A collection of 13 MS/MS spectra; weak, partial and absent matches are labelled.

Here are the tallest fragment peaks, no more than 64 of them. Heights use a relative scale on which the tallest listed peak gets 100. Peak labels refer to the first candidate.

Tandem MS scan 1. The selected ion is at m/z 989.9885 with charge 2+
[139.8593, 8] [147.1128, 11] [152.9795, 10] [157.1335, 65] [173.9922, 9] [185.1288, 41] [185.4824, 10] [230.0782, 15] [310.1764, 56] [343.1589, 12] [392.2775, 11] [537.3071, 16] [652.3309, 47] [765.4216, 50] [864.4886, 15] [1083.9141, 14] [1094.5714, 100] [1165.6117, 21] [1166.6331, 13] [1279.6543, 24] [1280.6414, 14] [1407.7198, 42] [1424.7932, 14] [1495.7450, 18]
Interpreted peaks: 147.1128 y1; 310.1764 y2; 537.3071 y4; 652.3309 y5; 765.4216 y6; 864.4886 y7; 1094.5714 y9; 1165.6117 y10; 1279.6543 y11; 1407.7198 y13; 185.1288 b2; 157.1335 a2; 230.0782 internal DN; 343.1589 internal IN(+0.98)N
Candidate: ALADNSGANATEVIN(+0.98)NIYK (prob. 95%)
Elemental formula: C84H135N23O32
Source protein: T-complex protein 1 subunit theta (LOC113498305, A0A7E5W0E1)

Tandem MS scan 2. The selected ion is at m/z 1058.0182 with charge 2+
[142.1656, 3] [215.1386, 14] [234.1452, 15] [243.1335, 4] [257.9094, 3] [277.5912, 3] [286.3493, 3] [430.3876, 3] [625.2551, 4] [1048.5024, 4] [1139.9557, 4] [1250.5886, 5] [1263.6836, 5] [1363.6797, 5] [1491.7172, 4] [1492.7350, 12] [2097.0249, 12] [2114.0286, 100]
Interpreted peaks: 234.1452 y2; 243.1335 b2; 1250.5886 b10; 1363.6797 b11; 1491.7172 b12; 215.1386 a2; 1048.5024 p-H2O++; 2114.0286 p
Candidate: EILDYAMREELQGQGFSK with an M+1 precursor (prob. 90%)
Elemental formula: C92H144N24O31S

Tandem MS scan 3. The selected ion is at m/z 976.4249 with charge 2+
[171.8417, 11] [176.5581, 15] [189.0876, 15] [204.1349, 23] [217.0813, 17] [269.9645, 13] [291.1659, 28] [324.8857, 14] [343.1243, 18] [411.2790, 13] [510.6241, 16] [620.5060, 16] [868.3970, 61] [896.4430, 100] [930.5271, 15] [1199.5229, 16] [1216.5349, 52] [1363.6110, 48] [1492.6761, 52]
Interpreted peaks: 204.1349 y2; 291.1659 y3; 1216.5349 y12; 1363.6110 y13; 1492.6761 y14; 868.3970 y17++; 217.0813 b2; 1199.5229 y12-NH3; 343.1243 b4-H2O; 189.0876 a2
Candidate: SESGVEFSSGITSNQESGK with a sodium ion in place of a proton (+21.982 Da); the site is not settled (prob. 40%)

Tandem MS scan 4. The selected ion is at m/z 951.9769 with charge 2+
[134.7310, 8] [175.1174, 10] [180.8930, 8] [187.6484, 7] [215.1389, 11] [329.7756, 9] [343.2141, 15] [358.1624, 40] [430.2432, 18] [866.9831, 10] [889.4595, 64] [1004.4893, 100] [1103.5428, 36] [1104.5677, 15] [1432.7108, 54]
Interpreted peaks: 175.1174 y1; 343.2141 y3; 430.2432 y4; 889.4595 y8; 1004.4893 y9; 1103.5428 y10; 1432.7108 y13; 358.1624 b3; 215.1389 a2
Candidate: LEDISELVN(+0.98)SC(+57.02)LVSPAR (prob. 99%)
Elemental formula: C80H135N21O30S

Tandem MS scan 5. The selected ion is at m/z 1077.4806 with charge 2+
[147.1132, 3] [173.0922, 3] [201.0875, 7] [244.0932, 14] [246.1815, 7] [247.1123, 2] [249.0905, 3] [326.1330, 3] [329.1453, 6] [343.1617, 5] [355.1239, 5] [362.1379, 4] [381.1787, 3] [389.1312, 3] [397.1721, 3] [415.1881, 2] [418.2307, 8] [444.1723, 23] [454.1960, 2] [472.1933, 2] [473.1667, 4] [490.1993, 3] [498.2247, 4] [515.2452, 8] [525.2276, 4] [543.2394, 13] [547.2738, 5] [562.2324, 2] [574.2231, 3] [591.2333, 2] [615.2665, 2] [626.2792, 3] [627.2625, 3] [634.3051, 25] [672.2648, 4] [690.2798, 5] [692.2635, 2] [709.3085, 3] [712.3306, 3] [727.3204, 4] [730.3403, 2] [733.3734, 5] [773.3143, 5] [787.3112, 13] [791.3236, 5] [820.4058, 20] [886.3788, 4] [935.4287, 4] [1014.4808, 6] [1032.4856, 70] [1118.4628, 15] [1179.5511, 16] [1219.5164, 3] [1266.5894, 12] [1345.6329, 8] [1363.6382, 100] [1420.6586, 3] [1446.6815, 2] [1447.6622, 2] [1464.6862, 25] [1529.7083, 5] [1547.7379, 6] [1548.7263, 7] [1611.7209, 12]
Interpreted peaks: 147.1132 y1; 246.1815 y2; 418.2307 y4; 547.2738 y5; 634.3051 y6; 733.3734 y7; 820.4058 y8; 935.4287 y9; 1032.4856 y10; 1179.5511 y11; 1266.5894 y12; 1363.6382 y13; 1464.6862 y14; 1611.7209 y15; 201.0875 b2; 329.1453 b3; 444.1723 b4; 543.2394 b5; 690.2798 b6; 791.3236 b7; 1014.4808 y10-H2O; 1345.6329 y13-H2O; 1446.6815 y14-H2O; 1447.6622 y14-NH3; 525.2276 b5-H2O; 626.2792 b6-CH4SO; 672.2648 b6-H2O; 773.3143 b7-H2O; 173.0922 a2; 515.2452 a5; 244.0932 internal QD; 247.1123 internal VM(+15.99); 249.0905 internal M(+15.99)T; 343.1617 internal QDV; 362.1379 internal DVM(+15.99); 389.1312 internal SEGD; 490.1993 internal QDVM(+15.99); 615.2665 internal PDSVSE
Candidate: AEQDVM(+15.99)TPSFPDSVSEGDVK (prob. 99%)
Elemental formula: C90H140N22O37S
Source protein: Dihydrolipoyllysine-residue succinyltransferase component of 2-oxoglutarate dehydrogenase complex, mitochondrial (LOC113492358, A0A7E5VBH2)

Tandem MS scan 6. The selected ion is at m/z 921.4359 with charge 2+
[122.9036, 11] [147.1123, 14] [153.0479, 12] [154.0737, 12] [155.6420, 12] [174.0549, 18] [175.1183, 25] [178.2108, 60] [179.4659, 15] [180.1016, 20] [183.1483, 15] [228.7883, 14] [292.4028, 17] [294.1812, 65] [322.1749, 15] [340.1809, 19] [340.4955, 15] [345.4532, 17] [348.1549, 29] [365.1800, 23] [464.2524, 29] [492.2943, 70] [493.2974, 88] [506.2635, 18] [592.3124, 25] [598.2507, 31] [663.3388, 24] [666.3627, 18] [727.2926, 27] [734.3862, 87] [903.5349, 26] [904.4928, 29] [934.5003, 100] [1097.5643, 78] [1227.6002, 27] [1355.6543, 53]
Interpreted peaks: 147.1123 y1; 365.1800 y2; 464.2524 y3; 592.3124 y4; 663.3388 y5; 734.3862 y6; 934.5003 y8; 1097.5643 y9; 1355.6543 y11; 340.1809 b3; 348.1549 y2-NH3; 322.1749 b3-H2O; 598.2507 b5-H2O; 727.2926 b6-H2O
Candidate: EPLM(+15.99)EEYSIAAQVW(+31.99)K (prob. 90%)
Elemental formula: C82H124N18O28S

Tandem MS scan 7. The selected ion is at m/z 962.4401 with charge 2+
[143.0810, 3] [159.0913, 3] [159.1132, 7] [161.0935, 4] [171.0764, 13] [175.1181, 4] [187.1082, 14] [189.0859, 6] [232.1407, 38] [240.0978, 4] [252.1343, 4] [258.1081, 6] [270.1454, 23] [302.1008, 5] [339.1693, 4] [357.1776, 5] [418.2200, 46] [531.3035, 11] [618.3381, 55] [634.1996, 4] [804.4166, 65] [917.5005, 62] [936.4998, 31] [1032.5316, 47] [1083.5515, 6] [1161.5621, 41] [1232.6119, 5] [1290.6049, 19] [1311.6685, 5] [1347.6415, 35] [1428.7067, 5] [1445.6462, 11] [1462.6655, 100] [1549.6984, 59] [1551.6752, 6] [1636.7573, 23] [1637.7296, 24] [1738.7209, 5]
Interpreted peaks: 175.1181 y1; 232.1407 y2; 418.2200 y3; 531.3035 y4; 618.3381 y5; 804.4166 y6; 917.5005 y7; 1032.5316 y8; 1161.5621 y9; 1290.6049 y10; 1347.6415 y11; 1462.6655 y12; 1549.6984 y13; 187.1082 b2; 1445.6462 y12-NH3; 270.1454 b3-H2O; 357.1776 b4-H2O; 159.1132 a2; 161.0935 internal ST-CO; 171.0764 internal ST-H2O; 189.0859 internal ST; 302.1008 internal N(+0.98)GE; 159.0913 imm(W)
Candidate: VSTSSN(+0.98)GEEDLWSLWGR (prob. 90%)
Elemental formula: C83H122N22O31
Source protein: Ecotropic viral integration site 5 ortholog isoform X1 (LOC113495583, A0A7E5VPF0)

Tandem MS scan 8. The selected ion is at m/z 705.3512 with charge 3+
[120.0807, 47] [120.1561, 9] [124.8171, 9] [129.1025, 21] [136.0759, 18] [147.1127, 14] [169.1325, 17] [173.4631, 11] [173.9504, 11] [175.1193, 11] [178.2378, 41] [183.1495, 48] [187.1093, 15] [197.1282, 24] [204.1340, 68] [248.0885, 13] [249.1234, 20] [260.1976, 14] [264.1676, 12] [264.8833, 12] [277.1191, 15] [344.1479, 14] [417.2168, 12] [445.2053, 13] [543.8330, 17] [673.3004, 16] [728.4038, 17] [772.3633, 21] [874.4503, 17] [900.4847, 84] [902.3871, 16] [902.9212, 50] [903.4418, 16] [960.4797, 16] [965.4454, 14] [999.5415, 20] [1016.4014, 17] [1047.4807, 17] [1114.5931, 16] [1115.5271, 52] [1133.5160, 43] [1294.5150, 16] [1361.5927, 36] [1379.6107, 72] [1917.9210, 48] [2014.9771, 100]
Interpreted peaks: 147.1127 y1; 204.1340 y2; 728.4038 y7; 900.4847 y9; 1114.5931 y11; 902.9212 y16++; 1917.9210 y17; 2014.9771 y18; 197.1282 b2; 129.1025 y1-H2O; 187.1093 y2-NH3; 169.1325 a2
Candidate: VPIEW(+31.99)DEVDVTAVRGPDGK (prob. 85%)
Elemental formula: C92H144N24O33

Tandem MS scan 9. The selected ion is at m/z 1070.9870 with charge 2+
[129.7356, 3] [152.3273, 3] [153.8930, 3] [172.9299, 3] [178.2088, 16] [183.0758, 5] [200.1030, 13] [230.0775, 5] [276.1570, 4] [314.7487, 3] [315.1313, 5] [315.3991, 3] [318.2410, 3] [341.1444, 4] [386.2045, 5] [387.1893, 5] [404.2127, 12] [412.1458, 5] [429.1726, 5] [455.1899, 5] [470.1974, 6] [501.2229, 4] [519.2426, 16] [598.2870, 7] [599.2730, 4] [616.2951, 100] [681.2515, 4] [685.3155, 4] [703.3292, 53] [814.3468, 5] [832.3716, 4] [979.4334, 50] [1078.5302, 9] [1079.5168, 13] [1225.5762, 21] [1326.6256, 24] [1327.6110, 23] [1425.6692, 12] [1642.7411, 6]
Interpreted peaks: 276.1570 y2; 404.2127 y3; 519.2426 y4; 616.2951 y5; 703.3292 y6; 832.3716 y7; 979.4334 y8; 1225.5762 y10; 1326.6256 y11; 200.1030 b2; 315.1313 b3; 429.1726 b4; 386.2045 y3-H2O; 387.1893 y3-NH3; 598.2870 y5-H2O; 599.2730 y5-NH3; 685.3155 y6-H2O; 183.0758 b2-NH3; 412.1458 b4-NH3; 230.0775 internal DN; 341.1444 internal PN(+0.98)Q
Candidate: AQDNADTVTFVFESPN(+0.98)QEK (prob. 99%)
Elemental formula: C92H137N23O36

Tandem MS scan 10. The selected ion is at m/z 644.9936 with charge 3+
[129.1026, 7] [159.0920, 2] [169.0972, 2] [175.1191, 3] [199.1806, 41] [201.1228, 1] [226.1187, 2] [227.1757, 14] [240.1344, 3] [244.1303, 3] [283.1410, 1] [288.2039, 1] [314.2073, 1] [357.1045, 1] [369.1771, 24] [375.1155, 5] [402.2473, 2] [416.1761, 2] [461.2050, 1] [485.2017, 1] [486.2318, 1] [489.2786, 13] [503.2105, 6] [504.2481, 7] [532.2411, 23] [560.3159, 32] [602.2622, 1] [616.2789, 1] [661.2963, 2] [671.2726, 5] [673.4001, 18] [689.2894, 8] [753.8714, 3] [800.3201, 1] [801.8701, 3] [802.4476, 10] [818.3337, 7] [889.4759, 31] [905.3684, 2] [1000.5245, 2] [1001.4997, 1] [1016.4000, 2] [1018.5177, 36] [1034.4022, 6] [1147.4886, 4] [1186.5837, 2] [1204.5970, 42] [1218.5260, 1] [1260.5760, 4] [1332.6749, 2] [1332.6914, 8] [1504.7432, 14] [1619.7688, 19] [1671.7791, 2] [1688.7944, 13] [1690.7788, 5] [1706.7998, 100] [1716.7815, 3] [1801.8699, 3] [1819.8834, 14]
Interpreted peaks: 175.1191 y1; 288.2039 y2; 402.2473 y3; 489.2786 y4; 560.3159 y5; 673.4001 y6; 802.4476 y7; 889.4759 y8; 1018.5177 y9; 1204.5970 y10; 1332.6914 y11; 1504.7432 y13; 1619.7688 y14; 1706.7998 y15; 1819.8834 y16; 227.1757 b2; 314.2073 b3; 1260.5760 b11; 1001.4997 y9-NH3; 1186.5837 y10-H2O; 801.8701 y14-NH3++; 1688.7944 y15-H2O; 1801.8699 y16-H2O; 199.1806 a2; 201.1228 internal LS; 244.1303 internal DK; 375.1155 internal SN(+0.98)GD; 416.1761 internal N(+0.98)GDK; 159.0920 imm(W)
Candidate: LLSN(+0.98)GDKWESEIASNIR (prob. 98%)
Elemental formula: C83H133N23O30
Source protein: NADH-ubiquinone oxidoreductase subunit 8-like (LOC113494795, A0A7E5VL98)

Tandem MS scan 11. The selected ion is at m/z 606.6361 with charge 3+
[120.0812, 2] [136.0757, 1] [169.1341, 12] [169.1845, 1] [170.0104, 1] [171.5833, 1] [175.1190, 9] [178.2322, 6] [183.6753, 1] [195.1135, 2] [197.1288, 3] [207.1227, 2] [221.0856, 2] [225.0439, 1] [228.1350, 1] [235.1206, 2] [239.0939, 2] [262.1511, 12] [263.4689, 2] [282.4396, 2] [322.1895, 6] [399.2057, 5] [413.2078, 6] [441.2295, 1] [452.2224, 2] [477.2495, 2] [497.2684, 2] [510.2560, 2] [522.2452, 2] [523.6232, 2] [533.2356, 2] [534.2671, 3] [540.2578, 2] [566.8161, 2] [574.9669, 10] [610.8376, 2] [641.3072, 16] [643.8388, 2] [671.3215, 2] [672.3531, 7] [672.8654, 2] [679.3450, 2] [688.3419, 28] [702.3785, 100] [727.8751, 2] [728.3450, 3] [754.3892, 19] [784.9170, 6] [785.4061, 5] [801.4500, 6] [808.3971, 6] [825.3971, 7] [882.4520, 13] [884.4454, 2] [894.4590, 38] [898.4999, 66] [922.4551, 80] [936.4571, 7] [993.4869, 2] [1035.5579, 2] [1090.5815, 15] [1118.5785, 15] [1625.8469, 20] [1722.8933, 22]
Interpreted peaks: 175.1190 y1; 322.1895 y2; 540.2578 y3; 641.3072 y4; 754.3892 y5; 882.4520 y6; 228.1350 b2; 452.2224 b4; 808.3971 b7; 936.4571 b8; 522.2452 y3-H2O; 993.4869 y7-NH3; 120.0812 imm(F)
Candidate: LNHSLNEQQITW(+31.99)FR (prob. 40%)

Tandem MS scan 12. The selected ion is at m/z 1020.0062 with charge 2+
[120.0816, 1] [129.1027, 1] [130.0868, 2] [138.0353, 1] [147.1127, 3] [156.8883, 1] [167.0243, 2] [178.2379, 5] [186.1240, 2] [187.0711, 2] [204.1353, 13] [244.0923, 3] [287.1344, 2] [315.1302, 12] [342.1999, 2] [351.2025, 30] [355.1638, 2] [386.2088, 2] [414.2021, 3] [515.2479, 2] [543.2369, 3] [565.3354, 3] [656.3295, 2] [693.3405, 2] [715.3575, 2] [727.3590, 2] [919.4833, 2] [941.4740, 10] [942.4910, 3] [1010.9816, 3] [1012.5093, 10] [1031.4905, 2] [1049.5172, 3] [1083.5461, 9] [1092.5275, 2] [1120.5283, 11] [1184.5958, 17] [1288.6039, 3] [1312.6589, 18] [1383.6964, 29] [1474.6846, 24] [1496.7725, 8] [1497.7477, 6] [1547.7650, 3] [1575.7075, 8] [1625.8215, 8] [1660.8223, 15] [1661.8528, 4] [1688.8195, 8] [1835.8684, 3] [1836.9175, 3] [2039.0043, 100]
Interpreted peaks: no assignments
Candidate: unidentified

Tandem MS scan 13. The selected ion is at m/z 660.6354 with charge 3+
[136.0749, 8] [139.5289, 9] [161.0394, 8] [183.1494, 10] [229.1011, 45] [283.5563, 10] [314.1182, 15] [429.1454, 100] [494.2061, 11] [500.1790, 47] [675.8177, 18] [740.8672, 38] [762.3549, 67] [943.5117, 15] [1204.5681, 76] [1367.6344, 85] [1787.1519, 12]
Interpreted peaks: 762.3549 y6; 1204.5681 y10; 1367.6344 y11; 740.8672 y12++; 314.1182 b3; 429.1454 b4; 500.1790 b5; 675.8177 y11-NH3++; 229.1011 a2; 136.0749 imm(Y)
Candidate: C(+39.99)IGDALYSQNLHDFTSR (prob. 40%)

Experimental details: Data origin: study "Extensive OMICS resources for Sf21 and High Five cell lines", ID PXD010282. Species in the dataset: Spodoptera frugiperda and Trichoplusia ni. The proteins underwent trypsin digestion. Charge deconvolution was applied to those fragments whose charge was readable.